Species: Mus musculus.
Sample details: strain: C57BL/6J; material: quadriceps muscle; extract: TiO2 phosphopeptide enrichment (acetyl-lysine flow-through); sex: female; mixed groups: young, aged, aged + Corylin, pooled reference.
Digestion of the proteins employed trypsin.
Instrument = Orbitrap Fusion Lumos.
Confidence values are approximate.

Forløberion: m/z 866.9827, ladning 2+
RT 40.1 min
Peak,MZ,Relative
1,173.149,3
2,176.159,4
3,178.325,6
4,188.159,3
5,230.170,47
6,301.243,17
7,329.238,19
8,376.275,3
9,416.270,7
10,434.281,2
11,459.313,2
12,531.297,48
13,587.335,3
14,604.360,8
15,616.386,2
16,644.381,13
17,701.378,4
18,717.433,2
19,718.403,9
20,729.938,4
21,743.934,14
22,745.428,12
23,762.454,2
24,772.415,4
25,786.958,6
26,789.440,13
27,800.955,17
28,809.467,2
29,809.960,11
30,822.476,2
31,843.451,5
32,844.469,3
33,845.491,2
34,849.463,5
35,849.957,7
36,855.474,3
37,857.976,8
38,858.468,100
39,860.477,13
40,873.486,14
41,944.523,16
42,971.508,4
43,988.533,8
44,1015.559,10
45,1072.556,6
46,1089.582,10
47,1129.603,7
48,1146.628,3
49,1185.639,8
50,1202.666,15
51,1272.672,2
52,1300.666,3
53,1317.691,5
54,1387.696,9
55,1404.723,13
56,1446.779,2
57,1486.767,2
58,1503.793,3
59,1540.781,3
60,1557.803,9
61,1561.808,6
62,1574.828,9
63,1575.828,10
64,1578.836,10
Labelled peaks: cleaved tag (230.170), a1 (301.243), b1 (329.238), b2 (416.270), b3 (531.297), y3-NH3 (587.335), y3 (604.360), a4 (616.386), b4 (644.381), y4-NH3 (701.378), a5 (717.433), y4 (718.403), b10^2 (743.934), b5 (745.428), y5-NH3 (772.415), y5 (789.440), b11^2 (800.955), y6-NH3 (843.451), a6 (845.491), b6-H2O (855.474), parent-H2O^2 (857.976), parent-NH3^2 (858.468), y6 (860.477), b6 (873.486), b7 (944.523), y7-NH3 (971.508), y7 (988.533), b8 (1015.559), y8-NH3 (1072.556), y8 (1089.582), b9 (1129.603), y9-NH3 (1185.639), y9 (1202.666), y10-NH3 (1300.666), y10 (1317.691), y11-NH3 (1387.696), y11 (1404.723)
Peptide: (tmt)-VSDLTQAANK(tmt)NN, confident, 99%
Theoretical neutral mass: 1731.9521 Da
Mass error: -0.7 ppm
Bond coverage: 11 of 11
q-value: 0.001
Protein's organism: Mus musculus
Measured neutral mass: 1731.951 Da
Termini: one end was not made by the enzyme
Order taken from the database: none